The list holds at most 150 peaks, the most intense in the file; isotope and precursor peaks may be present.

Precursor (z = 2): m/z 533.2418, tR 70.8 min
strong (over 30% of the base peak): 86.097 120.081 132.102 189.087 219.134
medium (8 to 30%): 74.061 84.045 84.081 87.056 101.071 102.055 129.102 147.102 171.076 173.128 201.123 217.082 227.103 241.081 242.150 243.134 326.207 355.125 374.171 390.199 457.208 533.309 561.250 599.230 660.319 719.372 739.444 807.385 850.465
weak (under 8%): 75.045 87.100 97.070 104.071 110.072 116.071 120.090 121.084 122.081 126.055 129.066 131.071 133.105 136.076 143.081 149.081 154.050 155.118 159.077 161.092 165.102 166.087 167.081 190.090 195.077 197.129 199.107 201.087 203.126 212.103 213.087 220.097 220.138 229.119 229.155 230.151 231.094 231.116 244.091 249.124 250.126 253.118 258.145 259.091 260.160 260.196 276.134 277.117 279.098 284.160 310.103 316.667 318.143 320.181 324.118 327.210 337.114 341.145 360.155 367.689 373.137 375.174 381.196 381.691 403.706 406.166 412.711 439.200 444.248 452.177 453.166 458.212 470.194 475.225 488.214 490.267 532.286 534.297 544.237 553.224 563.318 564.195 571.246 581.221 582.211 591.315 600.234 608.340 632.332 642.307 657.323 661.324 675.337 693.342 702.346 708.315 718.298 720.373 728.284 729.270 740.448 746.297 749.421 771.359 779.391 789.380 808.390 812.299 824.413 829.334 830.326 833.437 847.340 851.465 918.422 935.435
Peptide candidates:
  EENPEFTSL	firm, 99%
Chemical formula: C46H68N10O19; Calculated mass: 1064.4662 Da; Error: +2.7 ppm; Share of listed intensity explained: 59%; Backbone bonds with an ion: 7 of 8; Species: Homo sapiens
Assignments:
ion	m/z
y_1 +L	132.102
y_2 +S	219.134
y_3 +T	320.181
y_6 +PEF	693.342
y_7 +N	807.385
b_2 +EE	259.091
b_3 +N	373.137
b_4 +P	470.194
b_5 +E	599.230
b_6 +F	746.297
b_7 +T	847.340
y_2-H2O	201.123
y_6-H2O	675.337
y_7-H2O	789.380
y_8-H2O	918.422
b_2-H2O	241.081
b_3-H2O	355.125
b_4-H2O	452.177
b_4-NH3	453.166
b_5-H2O	581.221
b_5-NH3	582.211
b_6-H2O	728.284
b_6-NH3	729.270
b_7-H2O	829.334
b_7-NH3	830.326
a_1	102.055
a_2	231.094
a_6	718.298
internal-TS-CO	161.092
internal-TS-H2O	171.076
internal-TS	189.087
internal-PE-CO	199.107
internal-NP	212.103
internal-PE	227.103
internal-EN	244.091
internal-FT	249.124
internal-EF	277.117
internal-ENP	341.145
internal-PEF	374.171
internal-NPEF	488.214
imm T	74.061
imm E-H2O	84.045
imm L/I	86.097
imm N	87.056
imm F	120.081
imm L/I iso1	87.100
imm F iso1	121.084
y_1 iso1	133.105
internal-TS iso1	190.090
y_2 iso1	220.138
internal-FT iso1	250.126
internal-PEF iso1	375.174
b_5 iso1	600.234
y_7 iso1	808.390
Looks chimeric with: SETKDVFQL (2+), giving b_2 217.082, y_2 260.160, b_5 561.250, b_6 660.319, y_6 749.421, y_7 850.465

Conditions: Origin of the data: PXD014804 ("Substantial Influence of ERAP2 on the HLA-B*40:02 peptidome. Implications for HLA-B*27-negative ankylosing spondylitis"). The material is from Homo sapiens. Recorded for this sample: strain: HMy2.C1R transfected with HLA-B*40:02; material: B lymphoblastoid cells; extract: HLA class I-bound peptides (W6/32 immunoaffinity, acid elution). Undigested sample; no protease applied. MS instrument: Q Exactive | fragmentation: HCD.